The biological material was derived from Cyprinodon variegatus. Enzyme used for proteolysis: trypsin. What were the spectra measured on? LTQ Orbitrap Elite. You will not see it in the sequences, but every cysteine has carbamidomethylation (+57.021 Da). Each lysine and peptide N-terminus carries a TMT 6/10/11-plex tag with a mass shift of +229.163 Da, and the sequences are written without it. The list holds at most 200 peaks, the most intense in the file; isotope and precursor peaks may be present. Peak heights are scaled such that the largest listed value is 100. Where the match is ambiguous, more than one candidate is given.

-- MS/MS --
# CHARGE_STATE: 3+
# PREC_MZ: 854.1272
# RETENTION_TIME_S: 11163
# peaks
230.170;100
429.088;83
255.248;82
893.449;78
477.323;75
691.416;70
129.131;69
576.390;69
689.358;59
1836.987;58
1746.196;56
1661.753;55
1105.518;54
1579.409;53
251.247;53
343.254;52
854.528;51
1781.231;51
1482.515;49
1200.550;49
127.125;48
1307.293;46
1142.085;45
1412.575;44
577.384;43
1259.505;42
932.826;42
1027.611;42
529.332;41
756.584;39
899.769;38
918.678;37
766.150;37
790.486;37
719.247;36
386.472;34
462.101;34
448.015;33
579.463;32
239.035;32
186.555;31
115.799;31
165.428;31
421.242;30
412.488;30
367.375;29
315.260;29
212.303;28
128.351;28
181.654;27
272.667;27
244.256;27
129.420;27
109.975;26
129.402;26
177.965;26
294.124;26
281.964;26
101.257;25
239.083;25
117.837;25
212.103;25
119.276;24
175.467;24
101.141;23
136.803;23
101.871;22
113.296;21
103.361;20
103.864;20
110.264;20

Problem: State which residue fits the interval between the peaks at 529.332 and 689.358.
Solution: Taking the difference yields 160.026, in agreement with cysteine (C) with carbamidomethylation, residue mass 160.031.

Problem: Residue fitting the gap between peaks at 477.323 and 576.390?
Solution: Gap of 99.067 observed, consistent with residue mass 99.068 for valine (V).

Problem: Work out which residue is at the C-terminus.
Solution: Residue: lysine (K).

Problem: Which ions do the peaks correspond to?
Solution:
477.323,y2
576.390,y3
691.416,y4
790.486,y5
343.254,b1
529.332,b2
689.358,b3
893.449,b5
1105.518,b7
315.260,a1
230.170,cleaved tag
127.125,tag reporter
129.131,tag reporter

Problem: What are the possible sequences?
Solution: IWCFGPDGNGPNLLVDVTK
ID confidence: 99%

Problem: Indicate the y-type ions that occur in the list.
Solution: y2, y3, y4 and y5.

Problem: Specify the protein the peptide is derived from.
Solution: Eukaryotic translation elongation factor 2 (A0A3Q2CGI9), residues 654 to 672 (not unique: other genes encoding it, 1).

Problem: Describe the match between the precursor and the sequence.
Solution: Theoretical m/z = 854.1260, thus error = +1.4 ppm.